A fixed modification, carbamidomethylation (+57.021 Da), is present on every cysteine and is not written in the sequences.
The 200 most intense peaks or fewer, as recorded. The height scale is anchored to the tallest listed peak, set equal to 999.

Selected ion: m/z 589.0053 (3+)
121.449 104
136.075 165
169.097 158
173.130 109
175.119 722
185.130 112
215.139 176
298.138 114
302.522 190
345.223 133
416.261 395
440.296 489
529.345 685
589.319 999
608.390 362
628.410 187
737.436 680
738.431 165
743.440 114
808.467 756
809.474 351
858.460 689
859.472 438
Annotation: 175.12 y1 +R, 345.22 y3 +AV, 416.26 y4 +A, 529.35 y5 +I, 628.41 y6 +V, 743.44 y7 +D, 858.46 y8 +D, 440.30 b4, 608.39 b6 +PA, 737.44 b7 +E, 808.47 b8 +A, 169.10 int. PA, 185.13 int. AI, 298.14 int. PAE, 809.47 b8+i
Hits:
  RAIVPAEAVDDVIAAVR, probability 99%
Mods: none
Chemical formula: C77H133N23O24
Precursor error: +2.7 ppm
Intensity explained: 72%
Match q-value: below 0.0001
Measured neutral mass: 1763.994 Da
Order taken from the database: R1-V4, P5-A6, A15-V16

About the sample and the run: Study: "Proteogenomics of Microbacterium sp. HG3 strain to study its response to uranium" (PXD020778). Sample species: Microbacterium sp. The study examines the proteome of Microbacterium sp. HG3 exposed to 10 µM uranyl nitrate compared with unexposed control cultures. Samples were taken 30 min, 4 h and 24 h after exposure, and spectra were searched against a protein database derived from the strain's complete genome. Recorded for this sample: strain: HG3. Enzyme used for proteolysis: trypsin. Spectra were acquired on Q Exactive HF.